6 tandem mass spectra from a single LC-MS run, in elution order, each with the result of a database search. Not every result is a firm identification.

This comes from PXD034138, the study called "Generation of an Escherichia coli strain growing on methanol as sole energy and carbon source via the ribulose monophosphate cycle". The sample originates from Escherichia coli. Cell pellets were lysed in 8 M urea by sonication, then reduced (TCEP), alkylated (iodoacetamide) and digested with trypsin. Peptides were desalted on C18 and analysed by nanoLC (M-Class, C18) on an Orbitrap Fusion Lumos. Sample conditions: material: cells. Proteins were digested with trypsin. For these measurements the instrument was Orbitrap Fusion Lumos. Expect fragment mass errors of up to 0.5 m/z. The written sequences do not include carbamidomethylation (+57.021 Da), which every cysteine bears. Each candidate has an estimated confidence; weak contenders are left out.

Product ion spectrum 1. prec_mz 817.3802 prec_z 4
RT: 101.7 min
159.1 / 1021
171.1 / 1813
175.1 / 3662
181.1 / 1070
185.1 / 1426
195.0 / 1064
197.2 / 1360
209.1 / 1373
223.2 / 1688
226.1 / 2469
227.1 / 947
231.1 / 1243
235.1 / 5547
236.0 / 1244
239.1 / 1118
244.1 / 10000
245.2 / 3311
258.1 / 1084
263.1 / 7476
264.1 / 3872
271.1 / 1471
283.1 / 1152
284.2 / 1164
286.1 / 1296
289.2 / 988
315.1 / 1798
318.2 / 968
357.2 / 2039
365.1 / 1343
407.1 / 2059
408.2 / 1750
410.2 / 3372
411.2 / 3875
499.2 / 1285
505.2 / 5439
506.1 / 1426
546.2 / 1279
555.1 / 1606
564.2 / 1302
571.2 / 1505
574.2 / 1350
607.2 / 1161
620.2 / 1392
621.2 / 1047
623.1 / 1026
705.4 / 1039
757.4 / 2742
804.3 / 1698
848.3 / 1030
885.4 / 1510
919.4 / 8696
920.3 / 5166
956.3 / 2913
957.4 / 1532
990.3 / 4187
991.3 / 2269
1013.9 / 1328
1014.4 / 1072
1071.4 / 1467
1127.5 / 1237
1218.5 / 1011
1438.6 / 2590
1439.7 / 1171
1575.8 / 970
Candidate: VRGFTQDDAHIFCTEEQIRDEVN[Deamidated]GCIR
How sure: 0.85
Other possibilities: other 0.15
Mass error: +1.1 ppm
Explained intensity: 31%
Bond coverage: 10 of 26
Protein: Threonine--tRNA ligase (thrS, Q8XE27)
Protein's organism: Escherichia coli
Peaks accounted for:
159.1 / 1021 "?"
171.1 / 1813 "?"
175.1 / 3662 "y1+"
181.1 / 1070 "?"
185.1 / 1426 "?"
195.0 / 1064 "?"
197.2 / 1360 "?"
209.1 / 1373 "?"
223.2 / 1688 "?"
226.1 / 2469 "?"
227.1 / 947 "?"
231.1 / 1243 "b4++"
235.1 / 5547 "?"
236.0 / 1244 "?"
239.1 / 1118 "b2-NH3+"
244.1 / 10000 "?"
245.2 / 3311 "?"
258.1 / 1084 "?"
263.1 / 7476 "?"
264.1 / 3872 "?"
271.1 / 1471 "y2-NH3+"
283.1 / 1152 "?"
284.2 / 1164 "?"
286.1 / 1296 "?"
289.2 / 988 "?"
315.1 / 1798 "?"
318.2 / 968 "?"
357.2 / 2039 "?"
365.1 / 1343 "?"
407.1 / 2059 "?"
408.2 / 1750 "?"
410.2 / 3372 "?"
411.2 / 3875 "?"
499.2 / 1285 "?"
505.2 / 5439 "y4+"
506.1 / 1426 "y4+ isotope"
546.2 / 1279 "?"
555.1 / 1606 "?"
564.2 / 1302 "b10++"
571.2 / 1505 "?"
574.2 / 1350 "?"
607.2 / 1161 "?"
620.2 / 1392 "y5+"
621.2 / 1047 "?"
623.1 / 1026 "?"
705.4 / 1039 "?"
757.4 / 2742 "?"
804.3 / 1698 "b7+"
848.3 / 1030 "y7+"
885.4 / 1510 "?"
919.4 / 8696 "b8+"
920.3 / 5166 "b8+ isotope"
956.3 / 2913 "?"
957.4 / 1532 "?"
990.3 / 4187 "b9+"
991.3 / 2269 "b9+ isotope"
1013.9 / 1328 "y16++"
1014.4 / 1072 "?"
1071.4 / 1467 "?"
1127.5 / 1237 "b10+"
1218.5 / 1011 "?"
1438.6 / 2590 "?"
1439.7 / 1171 "?"
1575.8 / 970 "?"

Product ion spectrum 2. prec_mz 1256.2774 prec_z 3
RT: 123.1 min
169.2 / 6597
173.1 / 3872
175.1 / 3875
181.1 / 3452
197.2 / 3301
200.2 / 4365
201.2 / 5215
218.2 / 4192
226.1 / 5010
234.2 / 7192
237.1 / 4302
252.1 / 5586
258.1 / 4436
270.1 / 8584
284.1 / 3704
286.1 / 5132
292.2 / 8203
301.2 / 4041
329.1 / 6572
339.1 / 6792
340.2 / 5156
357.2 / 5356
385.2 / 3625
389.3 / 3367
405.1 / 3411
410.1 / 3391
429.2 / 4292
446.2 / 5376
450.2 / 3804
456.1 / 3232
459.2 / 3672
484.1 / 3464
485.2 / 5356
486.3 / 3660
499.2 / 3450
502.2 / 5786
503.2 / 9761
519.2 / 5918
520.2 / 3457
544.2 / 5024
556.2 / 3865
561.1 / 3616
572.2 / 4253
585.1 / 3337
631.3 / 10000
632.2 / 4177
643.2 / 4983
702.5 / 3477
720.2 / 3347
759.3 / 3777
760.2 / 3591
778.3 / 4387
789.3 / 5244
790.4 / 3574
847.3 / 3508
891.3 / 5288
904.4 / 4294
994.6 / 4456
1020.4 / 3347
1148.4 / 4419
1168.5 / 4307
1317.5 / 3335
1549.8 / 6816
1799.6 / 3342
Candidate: NFKEGSDIEAGVSLYQIDPATYQATYDSAKGDLAK as its M+1 isotope
How sure: 0.90
Explained intensity: 25%
Bond coverage: 12 of 34
Protein: Multidrug efflux pump subunit AcrA (acrA, P0AE07)
Protein's organism: Escherichia coli
Peaks accounted for:
169.2 / 6597 "?"
173.1 / 3872 "?"
175.1 / 3875 "?"
181.1 / 3452 "?"
197.2 / 3301 "?"
200.2 / 4365 "?"
201.2 / 5215 "?"
218.2 / 4192 "y2+"
226.1 / 5010 "?"
234.2 / 7192 "?"
237.1 / 4302 "?"
252.1 / 5586 "y5++"
258.1 / 4436 "?"
270.1 / 8584 "?"
284.1 / 3704 "?"
286.1 / 5132 "?"
292.2 / 8203 "?"
301.2 / 4041 "?"
329.1 / 6572 "?"
339.1 / 6792 "?"
340.2 / 5156 "?"
357.2 / 5356 "?"
385.2 / 3625 "?"
389.3 / 3367 "?"
405.1 / 3411 "?"
410.1 / 3391 "?"
429.2 / 4292 "?"
446.2 / 5376 "y4+"
450.2 / 3804 "?"
456.1 / 3232 "?"
459.2 / 3672 "?"
484.1 / 3464 "?"
485.2 / 5356 "?"
486.3 / 3660 "?"
499.2 / 3450 "?"
502.2 / 5786 "?"
503.2 / 9761 "y5+"
519.2 / 5918 "b4+"
520.2 / 3457 "?"
544.2 / 5024 "?"
556.2 / 3865 "?"
561.1 / 3616 "?"
572.2 / 4253 "?"
585.1 / 3337 "?"
631.3 / 10000 "y6+"
632.2 / 4177 "y6+ isotope"
643.2 / 4983 "?"
702.5 / 3477 "?"
720.2 / 3347 "?"
759.3 / 3777 "?"
760.2 / 3591 "?"
778.3 / 4387 "b7+"
789.3 / 5244 "y8+"
790.4 / 3574 "?"
847.3 / 3508 "?"
891.3 / 5288 "b8+"
904.4 / 4294 "y9+"
994.6 / 4456 "?"
1020.4 / 3347 "b9+"
1148.4 / 4419 "b11+"
1168.5 / 4307 "y11+"
1317.5 / 3335 "?"
1549.8 / 6816 "?"
1799.6 / 3342 "?"

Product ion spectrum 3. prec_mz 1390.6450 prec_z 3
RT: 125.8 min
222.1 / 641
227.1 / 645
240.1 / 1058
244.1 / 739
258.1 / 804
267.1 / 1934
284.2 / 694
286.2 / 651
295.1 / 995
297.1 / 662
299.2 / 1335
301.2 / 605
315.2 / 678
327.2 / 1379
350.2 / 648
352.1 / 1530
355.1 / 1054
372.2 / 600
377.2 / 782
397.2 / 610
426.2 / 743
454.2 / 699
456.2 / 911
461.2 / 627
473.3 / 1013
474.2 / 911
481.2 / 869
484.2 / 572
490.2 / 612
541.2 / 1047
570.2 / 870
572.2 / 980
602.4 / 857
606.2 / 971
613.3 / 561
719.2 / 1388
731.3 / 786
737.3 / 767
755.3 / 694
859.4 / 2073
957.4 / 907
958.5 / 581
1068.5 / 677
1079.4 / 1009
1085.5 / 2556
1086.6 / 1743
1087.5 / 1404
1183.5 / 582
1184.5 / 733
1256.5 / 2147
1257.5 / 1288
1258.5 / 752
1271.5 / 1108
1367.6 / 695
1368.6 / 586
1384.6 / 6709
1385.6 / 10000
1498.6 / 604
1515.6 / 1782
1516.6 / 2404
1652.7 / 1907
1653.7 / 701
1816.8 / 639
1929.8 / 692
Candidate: MYGEKQENVYYYITTLNENYHMPAMPEGAEEGIRK as its M+1 isotope
How sure: 0.85
Other possibilities: other 0.15
Explained intensity: 42%
Bond coverage: 14 of 34
Protein: Pyruvate dehydrogenase E1 component (aceE, P0AFG9)
Protein's organism: Escherichia coli
Peaks accounted for:
222.1 / 641 "?"
227.1 / 645 "?"
240.1 / 1058 "?"
244.1 / 739 "?"
258.1 / 804 "?"
267.1 / 1934 "a2+"
284.2 / 694 "?"
286.2 / 651 "y2-NH3+"
295.1 / 995 "b2+"
297.1 / 662 "?"
299.2 / 1335 "?"
301.2 / 605 "?"
315.2 / 678 "?"
327.2 / 1379 "?"
350.2 / 648 "?"
352.1 / 1530 "b3+"
355.1 / 1054 "?"
372.2 / 600 "?"
377.2 / 782 "?"
397.2 / 610 "?"
426.2 / 743 "?"
454.2 / 699 "?"
456.2 / 911 "y4-NH3+"
461.2 / 627 "?"
473.3 / 1013 "y4+"
474.2 / 911 "?"
481.2 / 869 "b4+"
484.2 / 572 "?"
490.2 / 612 "?"
541.2 / 1047 "?"
570.2 / 870 "?"
572.2 / 980 "?"
602.4 / 857 "y5+"
606.2 / 971 "?"
613.3 / 561 "?"
719.2 / 1388 "b6-H2O+"
731.3 / 786 "y6+"
737.3 / 767 "b6+"
755.3 / 694 "?"
859.4 / 2073 "y8+"
957.4 / 907 "?"
958.5 / 581 "?"
1068.5 / 677 "y10-NH3+"
1079.4 / 1009 "b9+"
1085.5 / 2556 "y10+"
1086.6 / 1743 "y10+ isotope"
1087.5 / 1404 "?"
1183.5 / 582 "?"
1184.5 / 733 "?"
1256.5 / 2147 "?"
1257.5 / 1288 "?"
1258.5 / 752 "?"
1271.5 / 1108 "?"
1367.6 / 695 "y13-NH3+"
1368.6 / 586 "y13-NH3+ isotope"
1384.6 / 6709 "y13+"
1385.6 / 10000 "?"
1498.6 / 604 "y14-NH3+"
1515.6 / 1782 "y14+"
1516.6 / 2404 "?"
1652.7 / 1907 "y15+"
1653.7 / 701 "?"
1816.8 / 639 "?"
1929.8 / 692 "y17+"

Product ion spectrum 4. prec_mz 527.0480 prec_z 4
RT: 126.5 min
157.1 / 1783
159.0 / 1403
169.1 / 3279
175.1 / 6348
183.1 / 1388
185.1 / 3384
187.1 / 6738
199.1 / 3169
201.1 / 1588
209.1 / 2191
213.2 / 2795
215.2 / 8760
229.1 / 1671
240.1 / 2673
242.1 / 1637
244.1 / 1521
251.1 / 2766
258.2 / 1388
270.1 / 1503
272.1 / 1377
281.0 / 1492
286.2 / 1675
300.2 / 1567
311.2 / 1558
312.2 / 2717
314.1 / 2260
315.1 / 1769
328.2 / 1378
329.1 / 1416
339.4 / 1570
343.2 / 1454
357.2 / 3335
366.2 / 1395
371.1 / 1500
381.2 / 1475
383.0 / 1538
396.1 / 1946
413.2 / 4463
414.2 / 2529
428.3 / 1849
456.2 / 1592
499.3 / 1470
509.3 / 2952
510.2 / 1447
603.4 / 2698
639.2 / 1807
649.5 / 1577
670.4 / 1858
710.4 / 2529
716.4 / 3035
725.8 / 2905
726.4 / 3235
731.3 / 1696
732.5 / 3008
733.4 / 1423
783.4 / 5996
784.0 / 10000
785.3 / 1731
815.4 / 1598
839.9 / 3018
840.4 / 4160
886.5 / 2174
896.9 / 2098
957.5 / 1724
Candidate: VDVLIN[Deamidated]GERVDALALITHR
How sure: 0.85
Other possibilities: other 0.15
Mass error: -0.5 ppm
Explained intensity: 33%
Bond coverage: 10 of 18
Protein: Elongation factor 4 (lepA, P60787)
Protein's organism: Escherichia coli
Peaks accounted for:
157.1 / 1783 "?"
159.0 / 1403 "?"
169.1 / 3279 "?"
175.1 / 6348 "y1+"
183.1 / 1388 "?"
185.1 / 3384 "?"
187.1 / 6738 "a2+"
199.1 / 3169 "?"
201.1 / 1588 "?"
209.1 / 2191 "?"
213.2 / 2795 "?"
215.2 / 8760 "b2+"
229.1 / 1671 "?"
240.1 / 2673 "?"
242.1 / 1637 "?"
244.1 / 1521 "?"
251.1 / 2766 "?"
258.2 / 1388 "?"
270.1 / 1503 "?"
272.1 / 1377 "?"
281.0 / 1492 "?"
286.2 / 1675 "a3+"
300.2 / 1567 "?"
311.2 / 1558 "?"
312.2 / 2717 "y2+"
314.1 / 2260 "b3+"
315.1 / 1769 "?"
328.2 / 1378 "?"
329.1 / 1416 "?"
339.4 / 1570 "?"
343.2 / 1454 "?"
357.2 / 3335 "?"
366.2 / 1395 "?"
371.1 / 1500 "?"
381.2 / 1475 "?"
383.0 / 1538 "?"
396.1 / 1946 "?"
413.2 / 4463 "y3+"
414.2 / 2529 "?"
428.3 / 1849 "?"
456.2 / 1592 "?"
499.3 / 1470 "b9++"
509.3 / 2952 "y4-NH3+"
510.2 / 1447 "?"
603.4 / 2698 "?"
639.2 / 1807 "?"
649.5 / 1577 "?"
670.4 / 1858 "?"
710.4 / 2529 "y6+"
716.4 / 3035 "?"
725.8 / 2905 "?"
726.4 / 3235 "y13++"
731.3 / 1696 "?"
732.5 / 3008 "?"
733.4 / 1423 "?"
783.4 / 5996 "y14++"
784.0 / 10000 "?"
785.3 / 1731 "?"
815.4 / 1598 "?"
839.9 / 3018 "?"
840.4 / 4160 "y15++"
886.5 / 2174 "?"
896.9 / 2098 "?"
957.5 / 1724 "?"

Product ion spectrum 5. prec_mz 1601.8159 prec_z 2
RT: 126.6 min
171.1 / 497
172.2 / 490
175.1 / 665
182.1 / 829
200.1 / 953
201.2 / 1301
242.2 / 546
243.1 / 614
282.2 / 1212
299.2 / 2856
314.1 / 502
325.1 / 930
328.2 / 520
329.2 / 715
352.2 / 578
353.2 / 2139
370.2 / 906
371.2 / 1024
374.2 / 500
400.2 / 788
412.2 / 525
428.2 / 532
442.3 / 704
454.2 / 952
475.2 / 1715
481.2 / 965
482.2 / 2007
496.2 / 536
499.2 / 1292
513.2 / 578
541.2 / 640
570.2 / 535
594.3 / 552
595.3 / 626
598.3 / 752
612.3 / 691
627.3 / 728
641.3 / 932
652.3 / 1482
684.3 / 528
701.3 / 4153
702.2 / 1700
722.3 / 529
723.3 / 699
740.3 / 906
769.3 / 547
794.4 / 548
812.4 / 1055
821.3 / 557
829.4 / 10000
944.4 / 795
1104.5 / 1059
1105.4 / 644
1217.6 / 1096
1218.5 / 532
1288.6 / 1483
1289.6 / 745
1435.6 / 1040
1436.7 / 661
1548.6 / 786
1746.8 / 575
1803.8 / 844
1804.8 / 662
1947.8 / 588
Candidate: QAVAEIGAVASGISGSGPTLFALCDKPETAQR as its M+1 isotope
How sure: 0.99
Explained intensity: 77%
Bond coverage: 20 of 31
Protein: Homoserine kinase (thrB, P00547)
Protein's organism: Escherichia coli
Peaks accounted for:
171.1 / 497 "?"
172.2 / 490 "?"
175.1 / 665 "y1+"
182.1 / 829 "b2-H2O+"
200.1 / 953 "b2+"
201.2 / 1301 "?"
242.2 / 546 "?"
243.1 / 614 "?"
282.2 / 1212 "b3-NH3+"
299.2 / 2856 "b3+"
314.1 / 502 "?"
325.1 / 930 "?"
328.2 / 520 "?"
329.2 / 715 "?"
352.2 / 578 "b4-H2O+"
353.2 / 2139 "b4-NH3+"
370.2 / 906 "b4+"
371.2 / 1024 "?"
374.2 / 500 "y3+"
400.2 / 788 "?"
412.2 / 525 "?"
428.2 / 532 "?"
442.3 / 704 "?"
454.2 / 952 "?"
475.2 / 1715 "y4+"
481.2 / 965 "b5-H2O+"
482.2 / 2007 "b5-NH3+"
496.2 / 536 "?"
499.2 / 1292 "b5+"
513.2 / 578 "?"
541.2 / 640 "?"
570.2 / 535 "?"
594.3 / 552 "b6-H2O+"
595.3 / 626 "b6-NH3+"
598.3 / 752 "?"
612.3 / 691 "b6+"
627.3 / 728 "?"
641.3 / 932 "a7+"
652.3 / 1482 "b7-NH3+"
684.3 / 528 "y6-NH3+"
701.3 / 4153 "y6+"
702.2 / 1700 "y6+ isotope"
722.3 / 529 "b8-H2O+"
723.3 / 699 "b8-NH3+"
740.3 / 906 "b8+"
769.3 / 547 "?"
794.4 / 548 "?"
812.4 / 1055 "y7-NH3+"
821.3 / 557 "b9-H2O+"
829.4 / 10000 "y7+"
944.4 / 795 "y8+"
1104.5 / 1059 "y9+"
1105.4 / 644 "y9+ isotope"
1217.6 / 1096 "y10+"
1218.5 / 532 "y10+ isotope"
1288.6 / 1483 "y11+"
1289.6 / 745 "y11+ isotope"
1435.6 / 1040 "y12+"
1436.7 / 661 "y12+ isotope"
1548.6 / 786 "y13+"
1746.8 / 575 "y15+"
1803.8 / 844 "y16+"
1804.8 / 662 "y16+ isotope"
1947.8 / 588 "y18+"

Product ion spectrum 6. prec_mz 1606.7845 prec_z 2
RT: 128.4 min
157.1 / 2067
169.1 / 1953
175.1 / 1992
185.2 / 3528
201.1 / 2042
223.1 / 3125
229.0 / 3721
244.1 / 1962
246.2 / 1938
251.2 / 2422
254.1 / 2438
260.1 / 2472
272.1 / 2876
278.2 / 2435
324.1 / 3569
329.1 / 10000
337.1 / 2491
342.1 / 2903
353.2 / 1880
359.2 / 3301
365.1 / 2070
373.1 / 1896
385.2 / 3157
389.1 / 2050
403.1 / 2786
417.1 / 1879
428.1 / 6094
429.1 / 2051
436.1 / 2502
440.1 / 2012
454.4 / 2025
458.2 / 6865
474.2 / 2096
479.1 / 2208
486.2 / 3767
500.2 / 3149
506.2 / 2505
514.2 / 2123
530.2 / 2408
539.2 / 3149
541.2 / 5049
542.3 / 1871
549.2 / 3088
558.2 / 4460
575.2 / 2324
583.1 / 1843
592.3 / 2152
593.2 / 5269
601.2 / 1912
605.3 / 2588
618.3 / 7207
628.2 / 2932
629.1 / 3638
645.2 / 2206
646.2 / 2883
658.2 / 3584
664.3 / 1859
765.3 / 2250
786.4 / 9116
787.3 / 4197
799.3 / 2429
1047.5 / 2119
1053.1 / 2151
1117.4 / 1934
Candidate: ALSYNNIADTDAALECVKEFAEPACVIVK as its M+1 isotope
How sure: 0.65
Other possibilities: ALSYNN[Deamidated]IADTDAALECVKEFAEPACVIVK 0.20; other 0.15
The 1 Da shift has two readings: isotope or deamidation.
Protein: Bifunctional purine biosynthesis protein PurH (purH, Q8X611)
Protein's organism: Escherichia coli
Peaks accounted for, taking the likeliest candidate:
157.1 / 2067 "a2+"
169.1 / 1953 "?"
175.1 / 1992 "?"
185.2 / 3528 "b2+"
201.1 / 2042 "?"
223.1 / 3125 "?"
229.0 / 3721 "?"
244.1 / 1962 "a3+"
246.2 / 1938 "y2+"
251.2 / 2422 "?"
254.1 / 2438 "b3-H2O+"
260.1 / 2472 "?"
272.1 / 2876 "b3+"
278.2 / 2435 "?"
324.1 / 3569 "?"
329.1 / 10000 "?"
337.1 / 2491 "?"
342.1 / 2903 "?"
353.2 / 1880 "?"
359.2 / 3301 "y3+"
365.1 / 2070 "?"
373.1 / 1896 "?"
385.2 / 3157 "?"
389.1 / 2050 "?"
403.1 / 2786 "?"
417.1 / 1879 "b4-H2O+"
428.1 / 6094 "?"
429.1 / 2051 "?"
436.1 / 2502 "?"
440.1 / 2012 "?"
454.4 / 2025 "?"
458.2 / 6865 "y4+"
474.2 / 2096 "?"
479.1 / 2208 "?"
486.2 / 3767 "?"
500.2 / 3149 "?"
506.2 / 2505 "?"
514.2 / 2123 "?"
530.2 / 2408 "?"
539.2 / 3149 "?"
541.2 / 5049 "?"
542.3 / 1871 "?"
549.2 / 3088 "b5+"
558.2 / 4460 "?"
575.2 / 2324 "?"
583.1 / 1843 "?"
592.3 / 2152 "?"
593.2 / 5269 "?"
601.2 / 1912 "?"
605.3 / 2588 "?"
618.3 / 7207 "y5+"
628.2 / 2932 "?"
629.1 / 3638 "?"
645.2 / 2206 "b6-H2O+"
646.2 / 2883 "b6-NH3+"
658.2 / 3584 "?"
664.3 / 1859 "?"
765.3 / 2250 "?"
786.4 / 9116 "y7+"
787.3 / 4197 "y7+ isotope"
799.3 / 2429 "?"
1047.5 / 2119 "?"
1053.1 / 2151 "?"
1117.4 / 1934 "?"